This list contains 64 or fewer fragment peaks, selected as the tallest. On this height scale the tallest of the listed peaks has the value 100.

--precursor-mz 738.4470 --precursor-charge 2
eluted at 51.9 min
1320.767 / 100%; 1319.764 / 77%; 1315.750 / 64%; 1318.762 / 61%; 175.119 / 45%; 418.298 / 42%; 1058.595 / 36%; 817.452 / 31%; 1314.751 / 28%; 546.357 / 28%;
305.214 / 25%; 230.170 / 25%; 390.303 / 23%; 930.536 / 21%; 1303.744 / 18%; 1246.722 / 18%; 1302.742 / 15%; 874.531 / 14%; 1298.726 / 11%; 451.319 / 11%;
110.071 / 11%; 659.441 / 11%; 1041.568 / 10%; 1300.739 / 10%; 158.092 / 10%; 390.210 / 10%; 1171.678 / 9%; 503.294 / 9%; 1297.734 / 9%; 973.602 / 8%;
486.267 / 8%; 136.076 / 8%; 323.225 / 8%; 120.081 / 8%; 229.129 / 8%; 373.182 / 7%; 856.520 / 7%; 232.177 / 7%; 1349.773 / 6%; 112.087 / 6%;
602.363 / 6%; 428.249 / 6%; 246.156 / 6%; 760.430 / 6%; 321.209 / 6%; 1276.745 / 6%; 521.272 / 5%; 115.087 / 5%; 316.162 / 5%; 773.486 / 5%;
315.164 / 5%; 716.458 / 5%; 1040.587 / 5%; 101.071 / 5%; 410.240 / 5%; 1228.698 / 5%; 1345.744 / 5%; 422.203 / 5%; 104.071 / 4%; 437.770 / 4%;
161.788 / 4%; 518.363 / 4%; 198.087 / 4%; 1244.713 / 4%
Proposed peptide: [+304.2071]-LQLGGTVIGSAR - 99%
Modifications: a TMTpro tag on the N-terminus; Theoretical neutral mass: 1474.8792 Da; Matched intensity: 42%; Cleavages seen: 10 of 11; Protein match: ATP-dependent 6-phosphofructokinase, muscle type (PFKM, P08237); Protein's organism: Homo sapiens; Measured neutral mass: 1474.879 Da; Termini: one end was not made by the enzyme; Residues whose order the peaks leave open: G9-S10
What each peak is:
175.119 y1
246.156 y2
390.210 y4
503.294 y5
602.363 y6
760.430 y8
817.452 y9
930.536 y10
1058.595 y11
418.298 b1
546.357 b2
659.441 b3
716.458 b4
773.486 b5
874.531 b6
973.602 b7
158.092 y1-NH3
229.129 y2-NH3
316.162 y3-NH3
373.182 y4-NH3
486.267 y5-NH3
1040.587 y11-H2O
1041.568 y11-NH3
856.520 b6-H2O
390.303 a1
518.363 a2
315.164 internal GGTV
101.071 Q immonium
112.087 R-NH3 immonium
305.214 intact tag

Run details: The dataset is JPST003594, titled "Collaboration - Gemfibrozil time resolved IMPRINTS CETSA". organism=Homo sapiens. Conditions of this sample: strain: PC3; fraction: 17. Protein cleavage by trypsin. Recorded with HCD fragmentation (instrument: Q Exactive).